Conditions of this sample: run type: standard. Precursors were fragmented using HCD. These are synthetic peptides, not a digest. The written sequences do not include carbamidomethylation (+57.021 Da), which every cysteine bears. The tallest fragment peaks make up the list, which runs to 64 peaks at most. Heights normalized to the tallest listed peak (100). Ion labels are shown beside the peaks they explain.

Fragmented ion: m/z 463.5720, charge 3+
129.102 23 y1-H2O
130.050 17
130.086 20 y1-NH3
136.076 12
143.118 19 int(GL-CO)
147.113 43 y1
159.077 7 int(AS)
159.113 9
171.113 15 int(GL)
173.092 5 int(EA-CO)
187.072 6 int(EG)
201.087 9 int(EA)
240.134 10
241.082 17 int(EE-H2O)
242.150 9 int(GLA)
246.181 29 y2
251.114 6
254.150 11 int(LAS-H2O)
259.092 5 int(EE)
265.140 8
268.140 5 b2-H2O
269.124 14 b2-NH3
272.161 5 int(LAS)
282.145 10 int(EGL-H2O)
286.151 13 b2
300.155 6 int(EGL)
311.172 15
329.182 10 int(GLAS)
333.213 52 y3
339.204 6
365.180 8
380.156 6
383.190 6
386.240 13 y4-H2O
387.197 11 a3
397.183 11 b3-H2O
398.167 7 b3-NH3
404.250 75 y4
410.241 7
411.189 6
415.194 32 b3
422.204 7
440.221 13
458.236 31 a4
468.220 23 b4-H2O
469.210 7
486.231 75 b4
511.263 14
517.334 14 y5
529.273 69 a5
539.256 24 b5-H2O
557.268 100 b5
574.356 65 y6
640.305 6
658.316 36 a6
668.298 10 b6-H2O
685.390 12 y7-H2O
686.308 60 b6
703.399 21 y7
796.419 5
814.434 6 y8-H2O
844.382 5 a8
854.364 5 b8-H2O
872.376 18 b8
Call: EREAAEEGLASVK, probability 0.99
Calculated mass: 1387.6943 Da
Precursor error: -0.1 ppm
Explained intensity: 86%
Bonds covered: 11 of 12
Residues the ladder does not order: E1-R2